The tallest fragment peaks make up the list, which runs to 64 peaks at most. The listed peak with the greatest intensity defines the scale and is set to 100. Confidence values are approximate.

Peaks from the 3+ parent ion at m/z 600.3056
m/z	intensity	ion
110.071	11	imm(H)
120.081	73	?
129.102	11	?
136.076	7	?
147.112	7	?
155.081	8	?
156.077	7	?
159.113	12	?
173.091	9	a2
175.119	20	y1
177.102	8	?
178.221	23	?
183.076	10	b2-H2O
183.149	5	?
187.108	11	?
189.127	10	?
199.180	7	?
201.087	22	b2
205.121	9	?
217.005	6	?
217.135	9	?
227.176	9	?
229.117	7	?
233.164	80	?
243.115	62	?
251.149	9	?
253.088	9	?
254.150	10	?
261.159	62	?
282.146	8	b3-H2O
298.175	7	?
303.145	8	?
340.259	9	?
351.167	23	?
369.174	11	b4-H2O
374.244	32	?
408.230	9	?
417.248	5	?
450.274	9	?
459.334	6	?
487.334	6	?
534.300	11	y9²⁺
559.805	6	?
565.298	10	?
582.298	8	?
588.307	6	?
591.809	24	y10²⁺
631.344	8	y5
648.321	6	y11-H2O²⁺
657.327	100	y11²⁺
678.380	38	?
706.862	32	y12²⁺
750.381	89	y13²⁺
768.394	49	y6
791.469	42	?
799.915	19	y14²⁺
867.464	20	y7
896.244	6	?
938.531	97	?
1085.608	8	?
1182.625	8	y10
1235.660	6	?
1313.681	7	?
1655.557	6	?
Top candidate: EAVSVMDSLVHDILDR
Est. probability: 0.99
Modified residues: none; Calculated monoisotopic mass: 1797.8931 Da; Precursor error: +1.0 ppm; Explained intensity: 36%; Cleavages seen: 10 of 15; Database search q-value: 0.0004

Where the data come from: Experimental condition: run type: standard; material: synthetic tryptic peptide pool. Spectra from Orbitrap Fusion ETD, fragmentation method HCD. Origin: chemical peptide synthesis.